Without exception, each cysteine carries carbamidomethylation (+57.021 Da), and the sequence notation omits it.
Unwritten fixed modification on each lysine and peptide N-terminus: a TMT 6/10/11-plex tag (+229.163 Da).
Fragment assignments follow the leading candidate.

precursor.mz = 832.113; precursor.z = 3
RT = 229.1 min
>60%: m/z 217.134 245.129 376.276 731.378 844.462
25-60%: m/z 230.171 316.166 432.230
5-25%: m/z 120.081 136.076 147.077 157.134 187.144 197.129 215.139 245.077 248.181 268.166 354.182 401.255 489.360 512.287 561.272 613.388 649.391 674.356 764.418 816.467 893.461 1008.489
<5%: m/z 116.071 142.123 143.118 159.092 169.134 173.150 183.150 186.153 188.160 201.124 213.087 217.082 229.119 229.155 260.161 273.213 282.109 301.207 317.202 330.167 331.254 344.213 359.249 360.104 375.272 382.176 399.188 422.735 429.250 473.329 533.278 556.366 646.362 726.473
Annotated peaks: {"120.08": "immonium F", "187.14": "IT-CO internal", "197.13": "IT-H2O internal", "201.12": "ID-CO internal", "215.14": "IT internal", "217.08": "DE-CO internal", "217.13": "PF-CO internal", "229.12": "ID internal", "230.17": "tag ion", "245.08": "DE internal", "245.13": "PF internal", "268.17": "GIP internal", "316.17": "PFA internal", "317.20": "b1", "330.17": "TID internal", "359.25": "y1-NH3", "360.10": "DED internal", "376.28": "y1", "429.25": "IPFA internal", "432.23": "b2", "489.36": "y2", "533.28": "a3", "561.27": "b3", "646.36": "a4", "649.39": "y3", "674.36": "b4", "731.38": "b5", "764.42": "y4", "816.47": "a6", "844.46": "b6", "893.46": "y5", "1008.49": "y6"}
Proposed peptides:
* SDELGIPFAITIDEDCLK 0.99
Modifications: only the fixed ones
Matched intensity: 84%
From protein: glycine--tRNA ligase (EMIHUDRAFT_454835, R1DQ22)
Location: 553-570
Taxon: Emiliania huxleyi

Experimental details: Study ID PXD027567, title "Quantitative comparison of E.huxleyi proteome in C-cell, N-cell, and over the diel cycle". The sample was prepared from Emiliania huxleyi. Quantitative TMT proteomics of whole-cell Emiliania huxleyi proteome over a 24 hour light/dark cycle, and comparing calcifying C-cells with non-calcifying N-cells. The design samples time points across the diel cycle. Enzyme: trypsin. MS instrument: Q Exactive HF | fragmentation: HCD.